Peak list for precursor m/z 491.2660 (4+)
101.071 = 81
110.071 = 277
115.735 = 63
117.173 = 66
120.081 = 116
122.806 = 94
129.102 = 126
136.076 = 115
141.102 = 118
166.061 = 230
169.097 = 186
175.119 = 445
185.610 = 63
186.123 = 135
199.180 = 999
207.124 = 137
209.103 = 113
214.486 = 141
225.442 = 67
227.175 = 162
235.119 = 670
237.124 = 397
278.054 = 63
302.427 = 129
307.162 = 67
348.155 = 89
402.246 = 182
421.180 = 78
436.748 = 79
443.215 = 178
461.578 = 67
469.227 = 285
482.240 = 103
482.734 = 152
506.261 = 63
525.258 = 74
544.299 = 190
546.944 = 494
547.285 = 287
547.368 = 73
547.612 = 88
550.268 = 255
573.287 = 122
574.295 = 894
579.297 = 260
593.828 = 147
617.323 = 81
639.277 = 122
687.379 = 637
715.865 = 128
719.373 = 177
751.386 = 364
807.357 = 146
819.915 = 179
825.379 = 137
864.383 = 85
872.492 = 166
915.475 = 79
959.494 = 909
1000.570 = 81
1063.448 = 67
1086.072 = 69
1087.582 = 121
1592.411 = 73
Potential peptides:
1) LLPHANEVSQK[Carboxymethyl]IGDNLR [65%]
Neutral mass: 1961.035 Da
Peak identities: 175.119 [y1+], 402.246 [y3+], 574.295 [y5+], 687.379 [y6+], 715.865 [y12++], 751.386 [y13++], 819.915 [y14++], 546.944 [y14+++], 579.297 [y15+++], 227.175 [b2+], 199.180 [a2+], 101.071 [imm(Q)], 110.071 [imm(H)]

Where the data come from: Species: Homo sapiens. The sample: material: synovial fluid; clinical group: knee osteoarthritis. Enzyme: trypsin. Instrument and fragmentation method: Q Exactive HF-X, HCD.